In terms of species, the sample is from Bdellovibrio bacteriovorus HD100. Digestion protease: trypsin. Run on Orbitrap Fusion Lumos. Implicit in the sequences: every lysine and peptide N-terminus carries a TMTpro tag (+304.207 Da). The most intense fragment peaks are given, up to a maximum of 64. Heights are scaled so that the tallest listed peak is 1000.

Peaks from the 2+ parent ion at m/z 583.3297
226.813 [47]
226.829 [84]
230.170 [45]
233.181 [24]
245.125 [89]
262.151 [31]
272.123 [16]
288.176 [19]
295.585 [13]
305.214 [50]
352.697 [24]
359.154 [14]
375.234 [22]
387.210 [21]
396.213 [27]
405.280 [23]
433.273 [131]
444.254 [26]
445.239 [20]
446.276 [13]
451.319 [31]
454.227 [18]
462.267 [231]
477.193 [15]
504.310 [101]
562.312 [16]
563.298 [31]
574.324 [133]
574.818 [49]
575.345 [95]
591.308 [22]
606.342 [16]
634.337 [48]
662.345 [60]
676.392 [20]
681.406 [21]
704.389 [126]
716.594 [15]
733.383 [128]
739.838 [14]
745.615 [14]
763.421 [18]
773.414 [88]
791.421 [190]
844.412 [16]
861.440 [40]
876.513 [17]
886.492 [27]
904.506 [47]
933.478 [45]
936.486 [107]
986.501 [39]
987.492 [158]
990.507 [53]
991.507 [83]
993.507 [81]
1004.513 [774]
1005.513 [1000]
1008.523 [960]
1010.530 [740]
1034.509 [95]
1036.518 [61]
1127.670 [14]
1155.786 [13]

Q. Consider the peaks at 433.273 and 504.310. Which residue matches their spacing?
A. They sit 71.037 apart, and that matches alanine (A) (residue mass 71.037).

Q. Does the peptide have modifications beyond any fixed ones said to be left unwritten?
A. Nope.

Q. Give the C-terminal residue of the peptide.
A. R (arginine).

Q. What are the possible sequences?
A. QAAESISR (0.99)

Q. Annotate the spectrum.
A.
| m/z | ion |
|---|---|
| 245.13 | y2-NH3 |
| 262.15 | y2 |
| 272.12 | int(AAE) |
| 305.21 | tag ion |
| 359.15 | int(AAES) |
| 375.23 | y3 |
| 405.28 | a1 |
| 433.27 | b1 |
| 444.25 | y4-H2O |
| 445.24 | y4-NH3 |
| 462.27 | y4 |
| 504.31 | b2 |
| 574.32 | parent-H2O²⁺ |
| 574.82 | parent-NH3²⁺ |
| 575.35 | b3 |
| 591.31 | y5 |
| 662.35 | y6 |
| 676.39 | a4 |
| 704.39 | b4 |
| 733.38 | y7 |
| 763.42 | a5 |
| 773.41 | b5-H2O |
| 791.42 | b5 |
| 876.51 | a6 |
| 886.49 | b6-H2O |
| 904.51 | b6 |

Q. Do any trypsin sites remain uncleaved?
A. No, none.

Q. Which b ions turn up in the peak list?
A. b1, b2, b3, b4, b5 and b6.

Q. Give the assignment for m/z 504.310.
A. Peak at m/z 504.310, assigned b2: the first 2 residues (QA), charge 1+.

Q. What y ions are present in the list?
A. y2, y3, y4, y5, y6 and y7.